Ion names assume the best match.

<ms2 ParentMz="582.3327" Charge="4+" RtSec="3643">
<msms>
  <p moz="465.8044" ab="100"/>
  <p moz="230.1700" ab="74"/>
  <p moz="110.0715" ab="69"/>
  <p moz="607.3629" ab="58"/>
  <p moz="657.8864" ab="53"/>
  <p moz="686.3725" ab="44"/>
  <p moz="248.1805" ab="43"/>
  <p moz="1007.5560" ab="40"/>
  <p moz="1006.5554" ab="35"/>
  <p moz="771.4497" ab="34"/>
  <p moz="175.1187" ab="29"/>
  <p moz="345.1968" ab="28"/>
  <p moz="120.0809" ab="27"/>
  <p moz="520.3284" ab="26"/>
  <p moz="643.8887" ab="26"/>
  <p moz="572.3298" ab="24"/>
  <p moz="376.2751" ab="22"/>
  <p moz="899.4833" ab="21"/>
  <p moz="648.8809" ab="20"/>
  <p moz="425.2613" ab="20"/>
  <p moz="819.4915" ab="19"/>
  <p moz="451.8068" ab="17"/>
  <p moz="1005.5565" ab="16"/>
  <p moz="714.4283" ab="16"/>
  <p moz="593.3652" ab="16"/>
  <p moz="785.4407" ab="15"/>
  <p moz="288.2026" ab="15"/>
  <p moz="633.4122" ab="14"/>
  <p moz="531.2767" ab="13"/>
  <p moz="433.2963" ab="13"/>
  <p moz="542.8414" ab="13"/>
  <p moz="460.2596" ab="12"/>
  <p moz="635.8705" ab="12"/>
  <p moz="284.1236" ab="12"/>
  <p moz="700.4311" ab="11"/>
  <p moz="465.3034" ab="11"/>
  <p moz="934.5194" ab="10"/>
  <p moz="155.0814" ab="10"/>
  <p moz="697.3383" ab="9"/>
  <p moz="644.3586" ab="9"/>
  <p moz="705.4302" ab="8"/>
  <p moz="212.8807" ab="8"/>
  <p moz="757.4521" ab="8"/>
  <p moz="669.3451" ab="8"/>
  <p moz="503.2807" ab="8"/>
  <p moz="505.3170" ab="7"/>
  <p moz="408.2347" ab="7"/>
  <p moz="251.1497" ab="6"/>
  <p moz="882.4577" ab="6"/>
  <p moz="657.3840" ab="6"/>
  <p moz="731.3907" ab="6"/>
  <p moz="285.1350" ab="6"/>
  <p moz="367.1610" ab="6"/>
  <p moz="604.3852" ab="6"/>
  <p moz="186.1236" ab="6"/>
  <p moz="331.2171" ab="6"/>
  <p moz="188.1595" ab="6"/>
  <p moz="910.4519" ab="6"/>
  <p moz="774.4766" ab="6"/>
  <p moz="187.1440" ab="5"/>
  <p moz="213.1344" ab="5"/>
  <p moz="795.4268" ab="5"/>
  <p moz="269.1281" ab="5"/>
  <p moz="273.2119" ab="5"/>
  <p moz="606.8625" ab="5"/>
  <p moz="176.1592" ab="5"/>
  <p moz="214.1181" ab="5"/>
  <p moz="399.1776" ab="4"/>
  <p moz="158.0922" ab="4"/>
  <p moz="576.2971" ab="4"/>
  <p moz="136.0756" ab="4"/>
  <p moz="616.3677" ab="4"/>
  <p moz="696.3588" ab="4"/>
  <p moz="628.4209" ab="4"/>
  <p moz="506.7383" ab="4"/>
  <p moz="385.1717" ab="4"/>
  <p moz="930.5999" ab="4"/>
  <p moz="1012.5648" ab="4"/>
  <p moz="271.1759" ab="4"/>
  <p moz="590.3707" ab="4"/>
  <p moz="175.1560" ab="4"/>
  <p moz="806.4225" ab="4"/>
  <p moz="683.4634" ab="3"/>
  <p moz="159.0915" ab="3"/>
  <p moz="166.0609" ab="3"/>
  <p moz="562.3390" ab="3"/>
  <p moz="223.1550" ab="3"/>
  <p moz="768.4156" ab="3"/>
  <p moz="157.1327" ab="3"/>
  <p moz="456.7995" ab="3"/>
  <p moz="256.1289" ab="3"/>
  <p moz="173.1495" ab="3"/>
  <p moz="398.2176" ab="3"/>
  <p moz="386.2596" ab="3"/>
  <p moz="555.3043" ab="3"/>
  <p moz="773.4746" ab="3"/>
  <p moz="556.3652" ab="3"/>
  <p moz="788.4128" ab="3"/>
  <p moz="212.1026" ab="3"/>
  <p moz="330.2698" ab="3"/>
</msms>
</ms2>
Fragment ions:
ion	m/z
y1 +R	175.1187
y2 +L	288.2026
y3 +H	425.2613
y3++	213.1344
y4 +F	572.3298
y5 +N	686.3725
y6 +V	785.4407
y7 +N	899.4833
y8 +L	1012.5648
b1 +(+229.16)-T	331.2171
b2 +E	460.2596
b4 +LK(+229.16)	930.5999
b4++	465.8044
b6++ +PG	542.8414
b7++ +E	607.3629
b8++ +T	657.8864
b9++ +L	714.4283
b10++ +N	771.4497
y1-NH3	158.0922
y2-NH3	271.1759
y3-NH3	408.2347
y4-NH3	555.3043
y5-NH3	669.3451
y6-NH3	768.4156
y7-NH3	882.4577
b4-H2O++	456.7995
b8-H2O++	648.8809
int(PG)	155.0814
int(NV-CO)	186.1236
int(NV)	214.1181
int(HL-CO)	223.1550
int(HL)	251.1497
int(PGE)	284.1236
int(FH)	285.1350
int(PGET)	385.1717
int(FHL)	398.2176
int(NFH)	399.1776
imm H	110.0715
imm F	120.0809
whole tag	230.1700
Best hit: (+229.16)-TELK(+229.16)PGETLNVNFHLR
Probability correct: 0.99
Share of listed intensity explained: 57%
Cleavages seen: 13 of 15
Organism: Equus caballus
Observed mass: 2325.302 Da

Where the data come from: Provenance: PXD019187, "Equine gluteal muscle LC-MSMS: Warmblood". The analysed material came from Equus caballus. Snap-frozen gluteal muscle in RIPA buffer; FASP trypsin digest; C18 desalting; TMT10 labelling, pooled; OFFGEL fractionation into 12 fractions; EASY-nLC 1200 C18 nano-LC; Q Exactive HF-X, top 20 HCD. The sample: strain: Warmblood; material: gluteus medius muscle; mixed groups: myofibrillar myopathy and control horses in one TMT10 set; extract: RIPA buffer protein extract, tryptic peptides. Proteolysis was carried out with trypsin.